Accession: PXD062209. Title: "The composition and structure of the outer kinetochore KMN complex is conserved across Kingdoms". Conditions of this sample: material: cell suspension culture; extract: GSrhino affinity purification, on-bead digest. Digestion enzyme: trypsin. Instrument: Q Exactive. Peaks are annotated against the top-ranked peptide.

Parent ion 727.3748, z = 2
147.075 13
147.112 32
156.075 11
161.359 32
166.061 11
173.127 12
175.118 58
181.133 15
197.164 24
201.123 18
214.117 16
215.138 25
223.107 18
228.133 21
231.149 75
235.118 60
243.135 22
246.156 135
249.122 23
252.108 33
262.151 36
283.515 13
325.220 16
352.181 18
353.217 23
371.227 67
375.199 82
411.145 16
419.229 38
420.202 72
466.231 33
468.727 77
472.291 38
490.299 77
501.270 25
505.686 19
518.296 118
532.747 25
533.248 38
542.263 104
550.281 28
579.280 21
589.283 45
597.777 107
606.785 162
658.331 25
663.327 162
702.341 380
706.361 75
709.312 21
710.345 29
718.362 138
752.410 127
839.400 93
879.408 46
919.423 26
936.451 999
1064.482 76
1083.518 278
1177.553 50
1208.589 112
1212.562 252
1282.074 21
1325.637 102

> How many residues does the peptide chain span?
Peptide length = 12 residues.

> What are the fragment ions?
175.12 y1 +R; 246.16 y2 +A; 375.20 y3 +E; 702.34 y6 +PTE; 839.40 y7 +H; 420.20 y7^2; 936.45 y8 +P; 468.73 y8^2; 1083.52 y9 +F; 542.26 y9^2; 1212.56 y10 +E; 606.79 y10^2; 1325.64 y11 +I; 663.33 y11^2; 371.23 b3 +KIE; 518.30 b4 +F; 752.41 b6 +PH; 1208.59 b10; 919.42 y8-17; 597.78 y10-18^2; 353.22 b3-18; 501.27 b4-17; 490.30 a4; 718.36 precursor-18^2; 215.14 int(IE-28); 235.12 int(PH); 243.14 int(IE)

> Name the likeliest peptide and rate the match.
KIEFPHPTEEAR (prob. 0.99)